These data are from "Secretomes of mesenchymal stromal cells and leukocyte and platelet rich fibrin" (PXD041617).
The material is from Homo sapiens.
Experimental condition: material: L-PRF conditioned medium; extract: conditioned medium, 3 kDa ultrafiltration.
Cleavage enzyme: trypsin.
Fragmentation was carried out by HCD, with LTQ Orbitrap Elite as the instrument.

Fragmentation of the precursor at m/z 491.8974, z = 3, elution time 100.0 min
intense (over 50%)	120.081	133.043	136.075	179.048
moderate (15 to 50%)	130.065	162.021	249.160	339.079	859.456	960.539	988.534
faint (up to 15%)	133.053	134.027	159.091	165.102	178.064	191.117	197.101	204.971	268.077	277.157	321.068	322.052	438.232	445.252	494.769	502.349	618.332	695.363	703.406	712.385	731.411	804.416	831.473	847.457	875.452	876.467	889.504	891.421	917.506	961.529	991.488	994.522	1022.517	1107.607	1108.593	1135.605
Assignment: IYQGRLWAFC(+57.02)C(+57.02), confident
PTMs: carbamidomethylation on C10 and carbamidomethylation on C11; Molecular formula: C67H96N18O16S2; Calculated monoisotopic mass: 1472.6693 Da; Mass error: +0.7 ppm; Matched intensity: 70%; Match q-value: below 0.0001; Specificity: one end was not made by the enzyme
Ion assignments:
120.081: immonium F
133.043: immonium C(cam)
136.075: immonium Y
159.091: immonium W
179.048: y1
249.160: a2
277.157: b2
321.068: y2-H2O
339.079: y2
494.769: b8^2
618.332: b5
731.411: b6
889.504: a7
917.506: b7
960.539: a8
988.534: b8
1107.607: a9
1135.605: b9